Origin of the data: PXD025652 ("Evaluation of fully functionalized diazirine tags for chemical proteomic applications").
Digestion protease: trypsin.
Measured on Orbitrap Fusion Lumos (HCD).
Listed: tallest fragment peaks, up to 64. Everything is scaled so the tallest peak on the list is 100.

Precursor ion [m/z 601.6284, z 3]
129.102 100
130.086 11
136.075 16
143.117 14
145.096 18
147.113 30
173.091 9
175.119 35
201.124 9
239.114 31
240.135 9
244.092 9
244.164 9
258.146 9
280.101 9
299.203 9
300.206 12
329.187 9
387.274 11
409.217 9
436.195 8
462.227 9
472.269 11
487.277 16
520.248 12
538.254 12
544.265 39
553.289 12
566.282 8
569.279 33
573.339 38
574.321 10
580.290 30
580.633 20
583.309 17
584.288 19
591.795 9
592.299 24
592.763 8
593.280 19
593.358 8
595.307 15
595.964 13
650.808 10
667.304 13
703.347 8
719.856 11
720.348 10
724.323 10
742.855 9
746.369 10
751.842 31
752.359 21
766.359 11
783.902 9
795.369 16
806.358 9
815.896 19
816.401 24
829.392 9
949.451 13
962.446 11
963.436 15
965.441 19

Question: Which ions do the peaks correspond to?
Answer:
| m/z | ion |
|---|---|
| 175.119 | y1 +R |
| 409.217 | y3 +FS |
| 538.254 | y4 +E |
| 667.304 | y5 +E |
| 795.369 | y6 +Q |
| 751.842 | y12^2 |
| 815.896 | y13^2 +K |
| 544.265 | y13^3 |
| 173.091 | b2 +TA |
| 520.248 | y4-H2O |
| 742.855 | y12-H2O^2 |
| 783.902 | y13-CH4SO^2 |
| 806.358 | b14-NH3^2 |
| 145.096 | a2 |
| 816.401 | y13^2 13C |

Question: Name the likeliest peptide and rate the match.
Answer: TAKGEKFVM(+15.99)QEEFSR, 0.99